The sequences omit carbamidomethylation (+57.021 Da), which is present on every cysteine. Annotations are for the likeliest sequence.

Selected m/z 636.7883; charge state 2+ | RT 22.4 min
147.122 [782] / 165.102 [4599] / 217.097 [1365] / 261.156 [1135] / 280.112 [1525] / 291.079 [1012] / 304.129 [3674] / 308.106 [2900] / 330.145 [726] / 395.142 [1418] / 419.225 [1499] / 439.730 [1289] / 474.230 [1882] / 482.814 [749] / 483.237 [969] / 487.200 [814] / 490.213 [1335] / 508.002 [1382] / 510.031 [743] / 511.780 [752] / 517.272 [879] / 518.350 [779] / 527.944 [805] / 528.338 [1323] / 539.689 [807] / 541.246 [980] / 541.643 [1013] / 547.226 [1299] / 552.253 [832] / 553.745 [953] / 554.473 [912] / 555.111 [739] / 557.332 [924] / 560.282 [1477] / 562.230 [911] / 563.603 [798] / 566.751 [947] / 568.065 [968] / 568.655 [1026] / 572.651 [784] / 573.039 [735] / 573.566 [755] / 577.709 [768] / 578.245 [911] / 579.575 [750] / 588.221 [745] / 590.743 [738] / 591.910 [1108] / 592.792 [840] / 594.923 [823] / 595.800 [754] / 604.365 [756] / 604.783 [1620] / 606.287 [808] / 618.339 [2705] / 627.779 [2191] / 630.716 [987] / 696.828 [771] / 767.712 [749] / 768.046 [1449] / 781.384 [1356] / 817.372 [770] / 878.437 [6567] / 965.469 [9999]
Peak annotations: 261.156 = y_2+, 280.112 = a_2+, 308.106 = b_2+, 395.142 = b_3+, 419.225 = y_4+, 474.230 = y_9-H2O++, 483.237 = y_9++, 627.779 = precursor-H2O++, 781.384 = y_7+, 878.437 = y_8+, 965.469 = y_9+
Top hit: FCSPYQASANK
Confidence: 99%
Competing matches: -
Calculated mass: 1271.5605 Da; Precursor error: +1.2 ppm; Share of listed intensity explained: 35%; Bonds covered: 5 of 10; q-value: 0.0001; Source protein: Micronemal protein 1 (MIC1, O00834); Position in protein: 142-152; Observed mass: 1271.562 Da

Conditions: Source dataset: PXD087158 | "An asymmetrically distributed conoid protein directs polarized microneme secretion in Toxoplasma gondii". Taxonomy: Toxoplasma gondii ME49. Conditions of this sample: extract: streptavidin enrichment of biotinylated proteins, in-gel tryptic digest. The peptides result from digestion with trypsin.